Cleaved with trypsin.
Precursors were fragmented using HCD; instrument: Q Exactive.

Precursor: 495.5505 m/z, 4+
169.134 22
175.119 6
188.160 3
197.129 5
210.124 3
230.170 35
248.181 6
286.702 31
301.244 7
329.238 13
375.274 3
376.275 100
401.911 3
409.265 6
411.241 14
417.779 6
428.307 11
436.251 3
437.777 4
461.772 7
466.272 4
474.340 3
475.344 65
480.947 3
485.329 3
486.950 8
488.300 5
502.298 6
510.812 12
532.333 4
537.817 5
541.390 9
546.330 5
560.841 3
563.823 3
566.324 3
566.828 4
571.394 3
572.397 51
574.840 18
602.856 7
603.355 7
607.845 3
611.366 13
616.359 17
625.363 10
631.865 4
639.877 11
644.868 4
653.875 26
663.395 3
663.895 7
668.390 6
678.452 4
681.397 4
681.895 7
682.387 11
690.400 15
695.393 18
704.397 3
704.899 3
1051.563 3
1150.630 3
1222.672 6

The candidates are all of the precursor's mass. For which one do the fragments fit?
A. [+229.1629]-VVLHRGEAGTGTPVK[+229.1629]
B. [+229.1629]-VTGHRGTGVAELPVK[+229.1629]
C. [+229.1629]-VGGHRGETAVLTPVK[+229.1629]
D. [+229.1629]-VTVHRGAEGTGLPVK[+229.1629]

A. Count of matched b and y ions: 16 for A, 6 for B, 8 for C and 6 for D.

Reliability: firm
Fragment matches: 169.134 is int(PV-CO) | 197.129 is int(PV) | 230.170 is tag ion | 286.702 is y3++ | 301.244 is a1 | 329.238 is b1 | 376.275 is y1 | 409.265 is b5-NH3++ | 417.779 is b5++ | 428.307 is b2 | 436.251 is b11+++ | 437.777 is b6-NH3++ | 475.344 is y2 | 502.298 is b7-NH3++ | 510.812 is b7++ | 537.817 is b8-NH3++ | 541.390 is b3 | 546.330 is b8++ | 566.324 is b9-NH3++ | 566.828 is b9-NH3++ 13C | 572.397 is y3 | 574.840 is b9++ | 616.359 is b10-H2O++ | 625.363 is b10++ | 644.868 is b11-H2O++ | 653.875 is b11++ | 678.452 is b4 | 695.393 is b12-H2O++ | 704.397 is b12++ | 704.899 is b12++ 13C